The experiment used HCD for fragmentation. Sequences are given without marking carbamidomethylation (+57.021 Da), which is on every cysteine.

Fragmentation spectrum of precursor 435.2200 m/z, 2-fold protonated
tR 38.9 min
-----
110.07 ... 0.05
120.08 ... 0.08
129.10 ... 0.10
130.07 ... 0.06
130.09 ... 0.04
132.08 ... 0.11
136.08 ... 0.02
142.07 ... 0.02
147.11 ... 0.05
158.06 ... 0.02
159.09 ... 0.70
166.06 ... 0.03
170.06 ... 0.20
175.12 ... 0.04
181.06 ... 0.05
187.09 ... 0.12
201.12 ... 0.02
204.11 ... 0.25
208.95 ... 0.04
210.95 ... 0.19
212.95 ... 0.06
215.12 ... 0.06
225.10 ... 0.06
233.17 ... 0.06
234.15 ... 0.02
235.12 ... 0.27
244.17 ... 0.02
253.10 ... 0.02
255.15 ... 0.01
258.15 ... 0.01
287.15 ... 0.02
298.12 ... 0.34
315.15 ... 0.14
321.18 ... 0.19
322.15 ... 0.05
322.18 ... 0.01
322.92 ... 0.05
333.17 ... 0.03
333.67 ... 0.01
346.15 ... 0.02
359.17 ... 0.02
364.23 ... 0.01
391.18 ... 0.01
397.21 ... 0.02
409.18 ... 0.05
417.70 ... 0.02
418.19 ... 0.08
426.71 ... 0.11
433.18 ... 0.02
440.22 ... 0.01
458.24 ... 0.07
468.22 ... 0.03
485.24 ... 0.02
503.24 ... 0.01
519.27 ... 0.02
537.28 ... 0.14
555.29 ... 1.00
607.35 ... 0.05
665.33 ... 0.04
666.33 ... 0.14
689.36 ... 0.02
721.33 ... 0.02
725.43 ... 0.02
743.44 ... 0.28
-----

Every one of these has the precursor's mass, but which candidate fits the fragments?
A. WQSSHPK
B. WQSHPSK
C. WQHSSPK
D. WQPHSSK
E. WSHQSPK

Best fit: D
How many b and y ions does each candidate match? 4 for A, 4 for B, 4 for C, 6 for D and 2 for E.

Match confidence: high
Assigned peaks:
y5 555.29
imm W 159.09
b2-17 298.12
int. PH 235.12
y3 321.18
b2 315.15
y6-17 666.33
y5-18 537.28
parent-17^2+ 426.71
y1-18 129.10
y4 458.24
imm H 110.07
int. PHSS 409.18
y1 147.11
int. PHS 322.15
y6-18 665.33
y1-17 130.09
y6-18^2+ 333.17
a2 287.15
y2 234.15
y6-17^2+ 333.67
y4-18 440.22